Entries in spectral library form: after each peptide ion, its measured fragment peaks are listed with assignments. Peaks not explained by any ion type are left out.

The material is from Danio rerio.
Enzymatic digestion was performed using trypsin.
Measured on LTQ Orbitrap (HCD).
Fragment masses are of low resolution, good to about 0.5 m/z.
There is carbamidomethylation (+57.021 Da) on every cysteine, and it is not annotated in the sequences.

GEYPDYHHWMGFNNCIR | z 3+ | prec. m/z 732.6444
136.06 100 imm Y
159.08 27 imm W
187.13 25 b2
562.42 9 y4 or b5
616.49 34 y14+++
667.96 11 y10++
671.02 17 y15+++
736.51 15 y11++
818.19 15 y12++ or b13++
875.66 11 y13++
880.43 27 y7
881.36 15 y7 13C
924.19 87 y14++
1005.76 19 y15++
1011.46 20 y8 or b16++
1180.48 11 y9-NH3
1197.50 20 y9
1334.61 10 y10
P(correct): 0.99

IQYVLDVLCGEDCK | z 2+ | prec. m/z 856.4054
147.15 10 y1
225.19 14 b2-NH3
242.12 100 b2
307.11 24 y2
405.16 38 b3
422.27 15 y3
476.25 8 a4
487.20 12 b4-NH3
504.26 14 b4
551.21 10 y4
608.31 24 y5
609.28 12 y5 13C
751.25 8 y6-NH3
768.27 28 y6
881.36 37 y7
980.50 15 y8
1095.37 52 y9
1096.35 38 y9 13C
1208.50 51 y10
1307.58 28 y11
1470.73 34 y12
P(correct): 0.99